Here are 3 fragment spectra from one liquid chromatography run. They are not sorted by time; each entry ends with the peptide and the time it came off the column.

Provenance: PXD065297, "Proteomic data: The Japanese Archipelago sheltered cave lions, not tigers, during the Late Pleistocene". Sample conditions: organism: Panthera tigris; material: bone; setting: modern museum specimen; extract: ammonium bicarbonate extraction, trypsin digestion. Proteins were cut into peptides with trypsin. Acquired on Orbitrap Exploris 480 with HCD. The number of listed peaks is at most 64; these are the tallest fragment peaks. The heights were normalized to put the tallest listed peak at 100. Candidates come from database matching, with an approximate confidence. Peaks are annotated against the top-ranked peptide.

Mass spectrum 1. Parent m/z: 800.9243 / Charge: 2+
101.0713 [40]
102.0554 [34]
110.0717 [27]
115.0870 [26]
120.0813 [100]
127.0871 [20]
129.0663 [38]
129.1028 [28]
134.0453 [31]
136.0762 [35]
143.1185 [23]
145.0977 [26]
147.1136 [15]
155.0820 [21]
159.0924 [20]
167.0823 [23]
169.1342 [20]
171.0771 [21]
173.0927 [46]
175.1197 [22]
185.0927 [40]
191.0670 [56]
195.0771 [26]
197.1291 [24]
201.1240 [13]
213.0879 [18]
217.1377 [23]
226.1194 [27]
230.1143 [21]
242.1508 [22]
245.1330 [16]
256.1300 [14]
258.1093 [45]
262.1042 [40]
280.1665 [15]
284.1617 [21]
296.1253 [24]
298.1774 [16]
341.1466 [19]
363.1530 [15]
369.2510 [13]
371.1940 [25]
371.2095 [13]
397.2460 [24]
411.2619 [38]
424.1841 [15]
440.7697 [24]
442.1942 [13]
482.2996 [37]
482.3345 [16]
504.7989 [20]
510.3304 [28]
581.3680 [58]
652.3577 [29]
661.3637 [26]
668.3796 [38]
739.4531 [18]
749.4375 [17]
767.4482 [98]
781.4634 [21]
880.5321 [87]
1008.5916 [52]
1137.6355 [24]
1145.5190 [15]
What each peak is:
m/z 134.0453: y1
m/z 191.0670: y2
m/z 262.1042: y3
m/z 363.1530: y4
m/z 197.1291: b2
m/z 284.1617: b3
m/z 397.2460: b4
m/z 510.3304: b5
m/z 581.3680: b6
m/z 767.4482: b7
m/z 880.5321: b8
m/z 1008.5916: b9
m/z 1137.6355: b10
m/z 749.4375: b7-H2O
m/z 169.1342: a2
m/z 369.2510: a4
m/z 482.3345: a5
m/z 739.4531: a7
m/z 230.1143: internal TAG
m/z 280.1665: internal PSI-H2O
m/z 298.1774: internal PSI
m/z 371.1940: internal IQE
m/z 371.2095: internal LAW
m/z 411.2619: internal PSIL
m/z 482.2996: internal PSILA
m/z 668.3796: internal PSILAW
m/z 101.0713: Q immonium
m/z 102.0554: E immonium
m/z 159.0924: W immonium
Likeliest peptide: VPSILAWIQETTAGN[Deamidated] (0.90)
Elution time: 64.7 minutes

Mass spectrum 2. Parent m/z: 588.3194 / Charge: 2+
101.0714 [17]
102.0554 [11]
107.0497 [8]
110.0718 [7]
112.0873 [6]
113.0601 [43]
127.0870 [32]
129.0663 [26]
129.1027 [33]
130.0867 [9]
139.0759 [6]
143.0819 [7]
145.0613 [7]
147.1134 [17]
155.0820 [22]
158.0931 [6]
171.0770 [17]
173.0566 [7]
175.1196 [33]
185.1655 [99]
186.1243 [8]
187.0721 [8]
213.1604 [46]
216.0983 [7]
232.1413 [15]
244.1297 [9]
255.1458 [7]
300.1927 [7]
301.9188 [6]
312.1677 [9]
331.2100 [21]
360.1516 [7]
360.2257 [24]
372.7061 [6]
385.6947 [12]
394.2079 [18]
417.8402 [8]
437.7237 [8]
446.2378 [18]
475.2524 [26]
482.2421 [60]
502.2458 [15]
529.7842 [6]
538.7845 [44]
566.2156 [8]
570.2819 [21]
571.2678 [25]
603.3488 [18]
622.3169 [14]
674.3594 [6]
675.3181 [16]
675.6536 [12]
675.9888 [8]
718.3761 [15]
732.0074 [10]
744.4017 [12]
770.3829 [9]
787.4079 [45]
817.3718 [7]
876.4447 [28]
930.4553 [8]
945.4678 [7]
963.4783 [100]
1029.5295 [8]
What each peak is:
m/z 147.1134: y1
m/z 360.2257: y3
m/z 475.2524: y4
m/z 603.3488: y5
m/z 718.3761: y6
m/z 876.4447: y8
m/z 963.4783: y9
m/z 482.2421: y9²⁺
m/z 538.7845: y10²⁺
m/z 213.1604: b2
m/z 300.1927: b3
m/z 930.4553: b9
m/z 1029.5295: b10
m/z 129.1027: y1-H2O
m/z 130.0867: y1-NH3
m/z 945.4678: y9-H2O
m/z 529.7842: y10-H2O²⁺
m/z 185.1655: a2
m/z 187.0721: internal AD
m/z 244.1297: internal DK
Likeliest peptide: VLSSADKN[Deamidated]NVK (0.98)
Elution time: 11.0 minutes

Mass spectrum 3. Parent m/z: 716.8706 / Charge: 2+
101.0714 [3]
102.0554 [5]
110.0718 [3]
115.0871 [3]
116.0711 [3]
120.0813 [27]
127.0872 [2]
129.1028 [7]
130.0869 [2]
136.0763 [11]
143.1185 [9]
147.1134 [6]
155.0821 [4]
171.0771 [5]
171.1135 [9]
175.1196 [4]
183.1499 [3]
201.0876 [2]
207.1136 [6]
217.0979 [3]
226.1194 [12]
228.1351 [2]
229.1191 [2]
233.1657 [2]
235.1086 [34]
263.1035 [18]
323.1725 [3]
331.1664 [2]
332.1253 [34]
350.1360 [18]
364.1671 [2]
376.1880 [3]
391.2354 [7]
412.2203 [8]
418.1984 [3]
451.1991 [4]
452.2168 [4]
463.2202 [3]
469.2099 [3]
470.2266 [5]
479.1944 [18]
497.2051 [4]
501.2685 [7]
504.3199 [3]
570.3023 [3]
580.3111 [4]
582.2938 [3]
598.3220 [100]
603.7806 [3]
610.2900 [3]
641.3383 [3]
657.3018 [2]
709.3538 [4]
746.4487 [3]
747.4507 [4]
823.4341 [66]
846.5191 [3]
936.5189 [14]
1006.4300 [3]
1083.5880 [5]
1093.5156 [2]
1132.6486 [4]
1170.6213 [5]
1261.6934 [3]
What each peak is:
m/z 147.1134: y1
m/z 501.2685: y4
m/z 598.3220: y5
m/z 823.4341: y7
m/z 412.2203: y7²⁺
m/z 936.5189: y8
m/z 1083.5880: y9
m/z 1170.6213: y10
m/z 263.1035: b2
m/z 350.1360: b3
m/z 497.2051: b4
m/z 610.2900: b5
m/z 129.1028: y1-H2O
m/z 130.0869: y1-NH3
m/z 580.3111: y5-H2O
m/z 709.3538: y6-NH3
m/z 332.1253: b3-H2O
m/z 479.1944: b4-H2O
m/z 235.1086: a2
m/z 469.2099: a4
m/z 582.2938: a5
m/z 226.1194: internal PQ
m/z 323.1725: internal PQP
m/z 452.2168: internal PPQE
m/z 101.0714: Q immonium
m/z 102.0554: E immonium
m/z 120.0813: F immonium
Likeliest peptide: DFSFLPQPPQEK (0.90)
Elution time: 48.4 minutes